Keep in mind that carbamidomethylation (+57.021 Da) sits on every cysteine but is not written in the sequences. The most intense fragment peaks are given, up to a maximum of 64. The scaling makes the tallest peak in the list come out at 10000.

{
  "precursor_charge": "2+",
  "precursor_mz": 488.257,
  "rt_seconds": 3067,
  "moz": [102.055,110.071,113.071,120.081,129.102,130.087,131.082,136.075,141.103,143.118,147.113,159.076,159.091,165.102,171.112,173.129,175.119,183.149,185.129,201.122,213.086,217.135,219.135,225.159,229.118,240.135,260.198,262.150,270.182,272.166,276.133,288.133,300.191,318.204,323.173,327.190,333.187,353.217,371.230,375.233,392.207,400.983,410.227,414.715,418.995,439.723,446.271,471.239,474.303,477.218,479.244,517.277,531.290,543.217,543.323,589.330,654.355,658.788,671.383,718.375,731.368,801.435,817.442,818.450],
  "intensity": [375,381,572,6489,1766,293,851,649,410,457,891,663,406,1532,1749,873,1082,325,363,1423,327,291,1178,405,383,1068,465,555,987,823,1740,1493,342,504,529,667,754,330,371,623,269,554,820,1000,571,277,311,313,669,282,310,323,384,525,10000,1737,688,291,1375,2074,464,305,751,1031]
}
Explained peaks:
mz,ion
175.119,y1
262.150,y2
375.233,y3
474.303,y4
589.330,y5
718.375,y6
817.442,y7
159.076,b2
240.135,b3-18
131.082,a2
102.055,imm. E
Sequence: GTVEDVISR (99%)
PTMs: none
Molecular formula: C40H70N12O16
Theoretical neutral mass: 974.5033 Da
Matched intensity: 17%
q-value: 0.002
Precursor neutral mass: 974.499 Da
Order taken from the database: G1-T2

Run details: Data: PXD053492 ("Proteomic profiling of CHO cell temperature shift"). Biological source: Cricetulus griseus. Conditions of this sample: strain: CHO-K1 (monoclonal antibody producing); material: cells; medium: SFM-II; treatment: 37 °C (no shift). Enzyme: trypsin. Data were collected with HCD fragmentation on Orbitrap Eclipse.